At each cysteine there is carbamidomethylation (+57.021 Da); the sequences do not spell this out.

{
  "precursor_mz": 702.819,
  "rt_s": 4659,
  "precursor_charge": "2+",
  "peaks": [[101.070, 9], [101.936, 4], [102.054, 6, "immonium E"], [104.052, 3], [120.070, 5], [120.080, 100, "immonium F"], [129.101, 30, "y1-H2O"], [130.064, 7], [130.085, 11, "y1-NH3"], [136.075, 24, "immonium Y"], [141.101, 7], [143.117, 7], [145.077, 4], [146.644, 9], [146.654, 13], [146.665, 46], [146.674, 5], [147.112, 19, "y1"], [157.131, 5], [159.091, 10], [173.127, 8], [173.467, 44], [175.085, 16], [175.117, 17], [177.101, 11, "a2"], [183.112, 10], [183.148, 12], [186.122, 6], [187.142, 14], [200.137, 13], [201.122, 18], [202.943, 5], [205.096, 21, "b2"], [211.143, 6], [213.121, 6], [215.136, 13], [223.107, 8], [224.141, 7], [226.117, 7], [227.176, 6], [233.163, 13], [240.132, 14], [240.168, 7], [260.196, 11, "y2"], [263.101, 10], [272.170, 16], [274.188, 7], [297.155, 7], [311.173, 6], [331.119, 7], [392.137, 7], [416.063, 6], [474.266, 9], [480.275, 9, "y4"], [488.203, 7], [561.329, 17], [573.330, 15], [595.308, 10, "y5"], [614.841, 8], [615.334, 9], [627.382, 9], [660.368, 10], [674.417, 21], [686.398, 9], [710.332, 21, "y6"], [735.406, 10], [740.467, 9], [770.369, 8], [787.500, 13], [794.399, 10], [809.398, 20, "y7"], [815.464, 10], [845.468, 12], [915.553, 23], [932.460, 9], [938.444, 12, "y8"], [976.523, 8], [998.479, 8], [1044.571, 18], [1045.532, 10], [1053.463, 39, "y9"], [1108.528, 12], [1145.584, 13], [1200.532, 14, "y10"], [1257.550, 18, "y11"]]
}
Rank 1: FGFDEVDN[Deamidated]GYLK (confidence 0.98)
Mods: deamidation on N8 | Molecular formula: C65H89N13O22 | Intensity explained: 34% | Bond coverage: 10 of 11 | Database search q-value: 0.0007

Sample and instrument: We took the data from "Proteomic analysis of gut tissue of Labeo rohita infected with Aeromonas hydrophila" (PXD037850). Sampled organism(s): Labeo rohita. Conditions of this sample: material: intestine tissue; treatment: vehicle (PBS injection); time: 48 hours post infection. The protease here was trypsin. Setup: Orbitrap Fusion, HCD.